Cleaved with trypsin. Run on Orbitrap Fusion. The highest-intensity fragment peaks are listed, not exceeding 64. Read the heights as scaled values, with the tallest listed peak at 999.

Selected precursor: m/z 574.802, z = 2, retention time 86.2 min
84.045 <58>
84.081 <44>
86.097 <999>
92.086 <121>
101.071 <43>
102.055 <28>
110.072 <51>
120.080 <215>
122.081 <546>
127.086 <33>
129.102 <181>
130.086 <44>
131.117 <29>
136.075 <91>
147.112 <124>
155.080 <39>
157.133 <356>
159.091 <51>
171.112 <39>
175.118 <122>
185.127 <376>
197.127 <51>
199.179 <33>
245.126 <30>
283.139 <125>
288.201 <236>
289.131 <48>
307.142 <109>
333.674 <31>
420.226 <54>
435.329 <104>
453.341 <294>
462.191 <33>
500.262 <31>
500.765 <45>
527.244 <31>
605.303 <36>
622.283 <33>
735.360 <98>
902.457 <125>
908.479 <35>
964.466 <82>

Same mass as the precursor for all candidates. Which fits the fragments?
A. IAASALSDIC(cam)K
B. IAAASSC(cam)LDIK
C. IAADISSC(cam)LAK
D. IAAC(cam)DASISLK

IAASALSDIC(cam)K, choice A.

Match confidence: 0.99
Marked peaks: immonium K-NH3 84.081 | immonium L/I 86.097 | y1-H2O 129.102 | y1-NH3 130.086 | y1 147.112 | a2 157.133 | b2 185.127 | y2-H2O 289.131 | y2 307.142 | y3 420.226 | y5 622.283 | y6 735.360 | y9 964.466